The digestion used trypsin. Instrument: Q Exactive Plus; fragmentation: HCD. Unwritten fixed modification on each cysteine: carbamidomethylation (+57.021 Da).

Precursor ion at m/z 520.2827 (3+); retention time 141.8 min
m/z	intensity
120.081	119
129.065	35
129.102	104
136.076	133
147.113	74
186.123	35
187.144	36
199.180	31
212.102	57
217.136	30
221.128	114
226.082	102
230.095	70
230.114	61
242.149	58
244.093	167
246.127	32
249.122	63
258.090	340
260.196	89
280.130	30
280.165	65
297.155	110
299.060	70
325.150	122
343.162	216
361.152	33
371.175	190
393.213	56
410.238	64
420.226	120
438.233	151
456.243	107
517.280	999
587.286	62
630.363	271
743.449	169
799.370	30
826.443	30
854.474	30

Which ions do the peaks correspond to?
ion	m/z
y4	517.280
int(PC)	258.090
y5	630.363
b3	343.162
int(LPC)	371.175
y6	743.449
b2	244.093
b4-H2O	438.233
b3-H2O	325.150
y3	420.226
b4	456.243
y1-H2O	129.102
b2-H2O	226.082
y2	260.196
y1	147.113
int(PC-CO)	230.095
b5	587.286
int(TQ)	230.114
int(QI)	242.149
int(TQ-H2O)	212.102
int(MTQ)	361.152
b7-NH3	799.370
y7-NH3	854.474

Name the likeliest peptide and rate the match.
1. ENVIMTQILPCIK | 99%

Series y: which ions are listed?
y1, y2, y3, y4, y5 and y6.